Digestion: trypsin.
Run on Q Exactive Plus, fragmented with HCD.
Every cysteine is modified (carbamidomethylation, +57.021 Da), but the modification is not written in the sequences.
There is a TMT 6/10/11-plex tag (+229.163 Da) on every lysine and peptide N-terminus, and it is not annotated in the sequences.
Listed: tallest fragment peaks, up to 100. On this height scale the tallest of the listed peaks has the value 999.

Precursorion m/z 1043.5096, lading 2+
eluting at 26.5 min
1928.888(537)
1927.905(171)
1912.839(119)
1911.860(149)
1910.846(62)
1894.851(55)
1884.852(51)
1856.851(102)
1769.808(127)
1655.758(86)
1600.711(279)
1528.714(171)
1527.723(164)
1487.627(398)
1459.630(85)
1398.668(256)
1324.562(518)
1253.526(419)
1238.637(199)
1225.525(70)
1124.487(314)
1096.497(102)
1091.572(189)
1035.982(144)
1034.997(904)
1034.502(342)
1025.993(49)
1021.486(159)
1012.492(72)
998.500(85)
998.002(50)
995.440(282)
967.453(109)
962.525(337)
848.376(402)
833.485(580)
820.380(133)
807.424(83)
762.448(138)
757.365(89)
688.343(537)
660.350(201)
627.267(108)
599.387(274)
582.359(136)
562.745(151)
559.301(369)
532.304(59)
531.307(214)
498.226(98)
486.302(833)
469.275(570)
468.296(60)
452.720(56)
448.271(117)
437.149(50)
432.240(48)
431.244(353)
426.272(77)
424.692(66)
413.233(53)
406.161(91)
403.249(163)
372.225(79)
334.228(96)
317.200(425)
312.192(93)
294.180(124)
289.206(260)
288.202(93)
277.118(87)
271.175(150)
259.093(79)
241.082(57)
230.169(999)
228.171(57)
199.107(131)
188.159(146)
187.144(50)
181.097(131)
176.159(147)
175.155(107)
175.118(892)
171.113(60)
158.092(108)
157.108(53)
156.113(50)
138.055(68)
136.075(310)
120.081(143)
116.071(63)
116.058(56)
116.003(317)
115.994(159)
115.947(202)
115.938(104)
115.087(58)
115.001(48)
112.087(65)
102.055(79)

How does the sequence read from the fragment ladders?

Precursor m/z 1043.5096, charge 2+, neutral mass 2085.005 Da.

Reading from the C-terminal end, the y series starts at water plus a proton (19.018):
y1 175.118: +156.100 = R
y2 288.202: +113.084 = L/I
y4 486.302: +198.100 = a gap consistent with P + T
y5 599.387: +113.085 = L/I
y6 762.448: +163.061 = Y
y7 833.485: +71.037 = A
y8 962.525: +129.040 = E
y9 1091.572: +129.047 = E
y10 1238.637: +147.065 = F
y11 1398.668: +160.031 = C(+57.02)
y12 1527.723: +129.055 = E
y14 1769.808: +242.085 = a gap consistent with N + Q
Final y -> MH+: 316.20 = S with the terminal +229.16

Starting from a proton (1.007), the b series reads from the N-terminus:
b1 317.200: +316.193 = S with the terminal +229.16
b2 431.244: +114.044 = N
b3 559.301: +128.057 = Q
b4 688.343: +129.042 = E
b5 848.376: +160.033 = C(+57.02)
b6 995.440: +147.064 = F
b7 1124.487: +129.047 = E
b8 1253.526: +129.039 = E
b9 1324.562: +71.036 = A
b10 1487.627: +163.065 = Y
b11 1600.711: +113.084 = L/I

Putting the steps together: SNQECFEEAYL[198.100 Da]LR. This is not a full sequence. L stands for leucine or isoleucine, which have the same mass.

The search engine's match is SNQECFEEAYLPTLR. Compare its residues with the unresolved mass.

- PT: calculated 198.100, observed 198.100
Peptide mass: 2085.004 Da (calculated).

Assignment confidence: almost certain
Fragment annotation: 175.118: y(1) | 288.202: y(2) | 486.302: y(4) | 599.387: y(5) | 762.448: y(6) | 833.485: y(7) | 962.525: y(8) | 1091.572: y(9) | 1238.637: y(10) | 1398.668: y(11) | 1527.723: y(12) | 1655.758: y(13) | 1769.808: y(14) | 317.200: b(1) | 431.244: b(2) | 559.301: b(3) | 688.343: b(4) | 848.376: b(5) | 995.440: b(6) | 1124.487: b(7) | 1253.526: b(8) | 1324.562: b(9) | 1487.627: b(10) | 1600.711: b(11) | 157.108: y(1)-H2O | 158.092: y(1)-NH3 | 271.175: y(2)-NH3 | 372.225: y(3)-NH3 | 468.296: y(4)-H2O | 469.275: y(4)-NH3 | 582.359: y(5)-NH3 | 413.233: b(2)-H2O | 1894.851: b(14)-NH3 | 289.206: a(1) | 403.249: a(2) | 531.307: a(3) | 660.350: a(4) | 820.380: a(5) | 967.453: a(6) | 1225.525: a(8) | 1459.630: a(10) | 1034.502: parent-H2O 2+ | 1034.997: parent-NH3 2+ | 171.113: internal PT-CO | 181.097: internal PT-H2O | 199.107: internal PT | 241.082: internal EE-H2O | 259.093: internal EE | 277.118: internal FE | 294.180: internal LPT-H2O | 312.192: internal LPT | 406.161: internal FEE | 437.149: internal ECF | 102.055: imm E | 112.087: imm R-NH3 | 120.081: imm F | 136.075: imm Y | 230.169: intact tag | 1528.714: y(12) isotope